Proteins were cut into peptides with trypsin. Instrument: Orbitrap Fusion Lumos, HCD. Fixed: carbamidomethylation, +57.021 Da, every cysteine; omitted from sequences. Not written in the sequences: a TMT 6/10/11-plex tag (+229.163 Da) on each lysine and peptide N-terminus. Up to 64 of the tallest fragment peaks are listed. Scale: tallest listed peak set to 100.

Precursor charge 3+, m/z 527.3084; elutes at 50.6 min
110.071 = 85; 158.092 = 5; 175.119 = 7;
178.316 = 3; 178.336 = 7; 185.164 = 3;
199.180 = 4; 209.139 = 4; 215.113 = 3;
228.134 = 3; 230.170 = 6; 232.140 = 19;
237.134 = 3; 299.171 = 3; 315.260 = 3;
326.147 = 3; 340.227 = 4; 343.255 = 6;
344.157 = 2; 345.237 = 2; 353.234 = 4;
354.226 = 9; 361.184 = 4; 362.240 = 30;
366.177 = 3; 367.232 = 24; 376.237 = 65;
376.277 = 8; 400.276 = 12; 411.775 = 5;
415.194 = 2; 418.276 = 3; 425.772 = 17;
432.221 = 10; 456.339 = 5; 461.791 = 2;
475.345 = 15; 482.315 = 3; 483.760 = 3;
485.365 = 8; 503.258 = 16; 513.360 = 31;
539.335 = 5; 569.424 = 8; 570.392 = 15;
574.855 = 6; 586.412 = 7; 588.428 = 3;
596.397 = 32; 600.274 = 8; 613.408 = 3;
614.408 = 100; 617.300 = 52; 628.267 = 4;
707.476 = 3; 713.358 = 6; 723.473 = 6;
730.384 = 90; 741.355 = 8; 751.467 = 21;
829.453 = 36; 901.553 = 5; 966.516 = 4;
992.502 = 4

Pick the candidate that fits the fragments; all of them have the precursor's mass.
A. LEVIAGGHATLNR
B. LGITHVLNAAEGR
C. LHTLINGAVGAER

B, i.e. LGITHVLNAAEGR.

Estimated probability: 99%
Fragment matches:
* 110.07 = Imm-H
* 158.09 = y1-NH3
* 175.12 = y1
* 209.14 = int(HV-CO)
* 215.11 = y2-NH3
* 228.13 = int(LN)
* 230.17 = tag ion
* 232.14 = y2
* 237.13 = int(HV)
* 299.17 = int(LNA)
* 315.26 = a1
* 343.26 = b1
* 344.16 = y3-NH3
* 361.18 = y3
* 367.23 = b5-H2O++
* 376.24 = b5++
* 400.28 = b2
* 415.19 = y4-NH3
* 425.77 = b6++
* 432.22 = y4
* 482.32 = b7++
* 483.76 = y9++
* 485.37 = a3
* 503.26 = y5
* 513.36 = b3
* 539.34 = b8++
* 574.86 = b9++
* 586.41 = a4
* 596.40 = b4-H2O
* 600.27 = y6-NH3
* 614.41 = b4
* 617.30 = y6
* 713.36 = y7-NH3
* 723.47 = a5
* 730.38 = y7
* 751.47 = b5
* 829.45 = y8
* 966.52 = y9